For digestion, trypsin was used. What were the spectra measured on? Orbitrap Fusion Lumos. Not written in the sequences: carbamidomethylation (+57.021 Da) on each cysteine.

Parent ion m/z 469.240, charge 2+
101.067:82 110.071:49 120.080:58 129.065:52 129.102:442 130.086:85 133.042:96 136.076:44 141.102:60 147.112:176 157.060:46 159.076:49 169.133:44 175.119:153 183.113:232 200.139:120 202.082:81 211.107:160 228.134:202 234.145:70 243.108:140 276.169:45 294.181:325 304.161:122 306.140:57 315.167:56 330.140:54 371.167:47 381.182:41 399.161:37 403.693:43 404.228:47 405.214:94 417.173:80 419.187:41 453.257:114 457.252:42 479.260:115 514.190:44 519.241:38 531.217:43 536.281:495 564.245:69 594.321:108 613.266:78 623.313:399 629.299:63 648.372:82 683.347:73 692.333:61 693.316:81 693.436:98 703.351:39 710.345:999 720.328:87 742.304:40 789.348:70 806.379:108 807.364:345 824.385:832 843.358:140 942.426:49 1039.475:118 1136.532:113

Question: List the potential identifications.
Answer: INSSGGQFK, confident

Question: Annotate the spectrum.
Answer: y7+ = 710.345, y8+ = 824.385, y5+ = 536.281, y1-H2O+ = 129.102, y6+ = 623.313, y8-NH3+ = 807.364, y2+ = 294.181, b2+ = 228.134, y1+ = 147.112, b2-NH3+ = 211.107, GGQ internal = 243.108, a2+ = 200.139, y4+ = 479.260, y8-H2O+ = 806.379, y3-NH3+ = 405.214, y1-NH3+ = 130.086, NS internal = 202.082, y7-NH3+ = 693.316, y7-H2O+ = 692.333, imm(F) = 120.080, b3+ = 315.167, SGGQ internal = 330.140, y3-H2O+ = 404.228, y2-H2O+ = 276.169, y8-H2O++ = 403.693